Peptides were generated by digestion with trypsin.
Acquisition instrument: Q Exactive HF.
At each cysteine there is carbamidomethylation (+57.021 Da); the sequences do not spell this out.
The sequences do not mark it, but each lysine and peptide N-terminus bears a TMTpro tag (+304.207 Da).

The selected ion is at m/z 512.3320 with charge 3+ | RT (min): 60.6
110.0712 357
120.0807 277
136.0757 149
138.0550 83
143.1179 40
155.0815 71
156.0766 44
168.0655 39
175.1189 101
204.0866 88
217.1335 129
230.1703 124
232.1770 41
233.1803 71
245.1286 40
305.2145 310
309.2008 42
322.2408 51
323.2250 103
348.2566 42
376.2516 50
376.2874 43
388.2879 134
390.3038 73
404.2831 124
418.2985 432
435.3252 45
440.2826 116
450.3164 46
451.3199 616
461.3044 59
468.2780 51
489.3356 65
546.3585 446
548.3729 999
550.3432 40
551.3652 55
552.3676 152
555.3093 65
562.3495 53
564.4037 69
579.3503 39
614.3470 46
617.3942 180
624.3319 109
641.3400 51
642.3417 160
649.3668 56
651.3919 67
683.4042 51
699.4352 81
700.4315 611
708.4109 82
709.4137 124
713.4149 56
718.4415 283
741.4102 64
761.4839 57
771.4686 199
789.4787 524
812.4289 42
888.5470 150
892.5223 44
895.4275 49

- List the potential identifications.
  LQATAVVPK
Confidence: 99%
Close rivals: n/a

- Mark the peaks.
  m/z 305.2145: whole tag
m/z 390.3038: a1
m/z 418.2985: b1
m/z 451.3199: y1
m/z 546.3585: b2
m/z 548.3729: y2
m/z 550.3432: y8-H2O(2+)
m/z 617.3942: b3
m/z 700.4315: b4-H2O
m/z 718.4415: b4
m/z 761.4839: a5
m/z 771.4686: b5-H2O
m/z 789.4787: b5
m/z 888.5470: b6

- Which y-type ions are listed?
  y1 and y2.

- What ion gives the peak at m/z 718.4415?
  The peak at m/z 718.4415 is b4: the first 4 residues (LQAT), charge 1+.